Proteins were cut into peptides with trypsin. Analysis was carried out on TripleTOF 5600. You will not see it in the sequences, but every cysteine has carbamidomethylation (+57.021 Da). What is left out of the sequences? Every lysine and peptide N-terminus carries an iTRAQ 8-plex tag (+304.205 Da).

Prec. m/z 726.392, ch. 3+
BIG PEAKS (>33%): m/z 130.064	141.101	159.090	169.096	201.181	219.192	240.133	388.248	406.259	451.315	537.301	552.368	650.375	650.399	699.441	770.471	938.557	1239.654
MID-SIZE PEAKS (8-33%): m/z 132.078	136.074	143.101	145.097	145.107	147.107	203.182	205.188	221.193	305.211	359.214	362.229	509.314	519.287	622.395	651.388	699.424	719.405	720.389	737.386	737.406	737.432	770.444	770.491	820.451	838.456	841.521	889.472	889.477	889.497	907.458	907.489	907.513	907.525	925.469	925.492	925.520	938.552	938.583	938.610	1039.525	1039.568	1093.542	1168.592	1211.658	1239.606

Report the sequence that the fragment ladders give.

The neutral mass calculated from the precursor m/z 726.392 and charge 3+ is 2176.154 Da.

y-ion ladder, read starting at the C-terminus, from H2O plus a proton (19.018):
y1 451.315: +432.297 = K(+304.21)
y2 552.368: +101.053 = T
y3 699.441: +147.073 = F
y4 770.471: +71.030 = A
y5 841.521: +71.050 = A
y6 938.557: +97.036 = P
From the end of the y ladder to the whole peptide (MH+): 1238.60 = a gap of unknown composition

b ions, from the N-terminus, starting at a proton (1.007):
b1 406.259: +405.252 = T with the terminal +304.21
b2 537.301: +131.042 = M
b3 650.375: +113.074 = L/I
b4 737.406: +87.031 = S
b5 838.456: +101.050 = T
b6 925.492: +87.036 = S
b8 1168.592: +243.100 = a gap that could be D + Q, or E + N, or G + W

From b 1168.592, y 938.557 and the neutral mass: 71.02 = A

Reading, N- to C-terminus: TMLSTS<gap 243.100>APAAFTK (unresolved stretches are given as masses). Any L could be I.

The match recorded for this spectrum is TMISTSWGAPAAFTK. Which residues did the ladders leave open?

243.100 = WG (calculated 243.101)
Peptide mass: 2176.181 Da (calculated).

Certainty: 99%
Identified fragments: 141.101 int(AP-CO), 159.090 imm(W), 169.096 int(AP), 240.133 int(APA), 305.211 cleaved tag, 406.259 b1, 451.315 y1, 509.314 a2, 519.287 b2-H2O, 537.301 b2, 552.368 y2, 622.395 a3, 650.375 b3, 699.441 y3, 719.405 b4-H2O, 720.389 p-H2O³⁺, 737.406 b4, 770.471 y4, 820.451 b5-H2O, 838.456 b5, 841.521 y5, 907.489 b6-H2O, 925.492 b6, 938.557 y6, 1168.592 b8, 1239.654 b9